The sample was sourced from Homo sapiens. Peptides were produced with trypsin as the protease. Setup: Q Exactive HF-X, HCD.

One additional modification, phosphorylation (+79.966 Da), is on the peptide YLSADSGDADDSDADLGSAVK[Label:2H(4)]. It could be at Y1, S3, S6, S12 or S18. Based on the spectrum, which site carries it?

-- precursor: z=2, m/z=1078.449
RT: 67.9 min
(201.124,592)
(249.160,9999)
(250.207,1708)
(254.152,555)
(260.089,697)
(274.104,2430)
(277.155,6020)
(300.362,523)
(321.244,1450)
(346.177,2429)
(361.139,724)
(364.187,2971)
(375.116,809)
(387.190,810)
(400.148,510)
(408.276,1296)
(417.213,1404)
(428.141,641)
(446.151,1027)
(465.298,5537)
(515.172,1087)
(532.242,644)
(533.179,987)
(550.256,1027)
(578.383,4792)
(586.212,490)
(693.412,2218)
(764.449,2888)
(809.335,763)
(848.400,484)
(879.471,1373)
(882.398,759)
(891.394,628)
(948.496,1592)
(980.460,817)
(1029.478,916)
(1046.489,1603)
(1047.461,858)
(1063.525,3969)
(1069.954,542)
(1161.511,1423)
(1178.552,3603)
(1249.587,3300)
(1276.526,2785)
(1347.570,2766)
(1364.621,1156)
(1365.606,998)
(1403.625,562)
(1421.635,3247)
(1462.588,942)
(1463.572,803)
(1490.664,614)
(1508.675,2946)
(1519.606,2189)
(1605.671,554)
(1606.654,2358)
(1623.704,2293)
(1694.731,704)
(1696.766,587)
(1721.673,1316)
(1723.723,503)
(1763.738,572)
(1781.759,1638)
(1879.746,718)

The modification is assigned to S12: YLSADSGDADDS[Phospho]DADLGSAVK[Label:2H(4)]. The fragment evidence, y12 at 1276.526, y13 at 1347.570 and y15 at 1519.606, agrees with S12 but not with S6. It is S12, and not S18, that fits y5 at 465.298, y6 at 578.383 and y8 at 764.449. b3 at 364.187, y12 at 1276.526 and y13 at 1347.570: consistent with S12, not with S3.

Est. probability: 99%
Peak assignments: 201.124 -> internal LS | 249.160 -> a2 | 250.207 -> y2 | 260.089 -> internal DSG | 274.104 -> internal SAD | 277.155 -> b2 | 321.244 -> y3 | 346.177 -> b3-18 | 361.139 -> internal SADS | 364.187 -> b3 | 375.116 -> internal DSGD | 387.190 -> internal LSAD | 408.276 -> y4 | 417.213 -> b4-18 | 465.298 -> y5 | 532.242 -> b5-18 | 550.256 -> b5 | 578.383 -> y6 | 693.412 -> y7 | 764.449 -> y8 | 809.335 -> b8 | 879.471 -> y9 | 891.394 -> y19-98(2+) | 948.496 -> y10-98 | 1046.489 -> y10 | 1063.525 -> y11-98 | 1161.511 -> y11 | 1178.552 -> y12-98 | 1249.587 -> y13-98 | 1276.526 -> y12 | 1347.570 -> y13 | 1364.621 -> y14-98 | 1421.635 -> y15-98 | 1462.588 -> y14 | 1508.675 -> y16-98 | 1519.606 -> y15 | 1606.654 -> y16 | 1623.704 -> y17-98 | 1694.731 -> y18-98 | 1721.673 -> y17 | 1781.759 -> y19-98 | 1879.746 -> y19